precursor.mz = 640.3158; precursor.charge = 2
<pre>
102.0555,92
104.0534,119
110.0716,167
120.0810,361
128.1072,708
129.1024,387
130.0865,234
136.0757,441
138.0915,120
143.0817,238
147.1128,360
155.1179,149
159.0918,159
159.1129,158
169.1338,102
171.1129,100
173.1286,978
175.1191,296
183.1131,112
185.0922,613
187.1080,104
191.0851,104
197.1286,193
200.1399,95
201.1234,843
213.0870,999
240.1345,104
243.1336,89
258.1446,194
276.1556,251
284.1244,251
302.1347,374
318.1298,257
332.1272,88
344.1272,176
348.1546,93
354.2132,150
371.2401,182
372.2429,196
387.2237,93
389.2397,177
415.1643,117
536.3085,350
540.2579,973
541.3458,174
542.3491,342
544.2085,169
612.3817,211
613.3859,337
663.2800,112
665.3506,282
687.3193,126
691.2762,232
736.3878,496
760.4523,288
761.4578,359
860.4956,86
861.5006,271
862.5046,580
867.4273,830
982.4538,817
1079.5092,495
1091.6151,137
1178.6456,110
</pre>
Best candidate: VTPDMAEFLEK
Est. probability: 99%
Other possibilities: none in contention
Mods: none
Formula: C57H90N12O19S
Calculated monoisotopic mass: 1278.6166 Da
Matched intensity: 58%
Bond coverage: 9 of 10
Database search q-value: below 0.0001
Protein's organism: Dicentrarchus labrax
Measured neutral mass: 1278.617 Da
Residues the ladder does not order: V1-T2
Fragment annotation:
<pre>
102.0555,92 "imm. E"
104.0534,119 "imm. M"
110.0716,167 "none"
120.0810,361 "imm. F"
128.1072,708 "none"
129.1024,387 "y1-H2O"
130.0865,234 "y1-NH3"
136.0757,441 "none"
138.0915,120 "none"
143.0817,238 "none"
147.1128,360 "y1"
155.1179,149 "none"
159.0918,159 "none"
159.1129,158 "none"
169.1338,102 "none"
171.1129,100 "none"
173.1286,978 "a2"
175.1191,296 "none"
183.1131,112 "b2-H2O"
185.0922,613 "PD-CO internal"
187.1080,104 "none"
191.0851,104 "none"
197.1286,193 "none"
200.1399,95 "none"
201.1234,843 "b2"
213.0870,999 "PD internal"
240.1345,104 "none"
243.1336,89 "LE internal"
258.1446,194 "y2-H2O"
276.1556,251 "y2"
284.1244,251 "none"
302.1347,374 "none"
318.1298,257 "none"
332.1272,88 "MAE internal"
344.1272,176 "PDM internal"
348.1546,93 "AEF internal"
354.2132,150 "none"
371.2401,182 "none"
372.2429,196 "none"
387.2237,93 "none"
389.2397,177 "y3"
415.1643,117 "PDMA internal"
536.3085,350 "y4"
540.2579,973 "y9 2+"
541.3458,174 "none"
542.3491,342 "none"
544.2085,169 "PDMAE internal"
612.3817,211 "none"
613.3859,337 "none"
663.2800,112 "none"
665.3506,282 "y5"
687.3193,126 "none"
691.2762,232 "PDMAEF internal"
736.3878,496 "y6"
760.4523,288 "none"
761.4578,359 "none"
860.4956,86 "none"
861.5006,271 "none"
862.5046,580 "none"
867.4273,830 "y7"
982.4538,817 "y8"
1079.5092,495 "y9"
1091.6151,137 "none"
1178.6456,110 "none"
</pre>

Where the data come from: The sample analysed here came from Dicentrarchus labrax. Sample details: material: liver; time: 85 days of feeding. Enzyme used for proteolysis: trypsin. The experiment used Q Exactive as its mass spectrometer.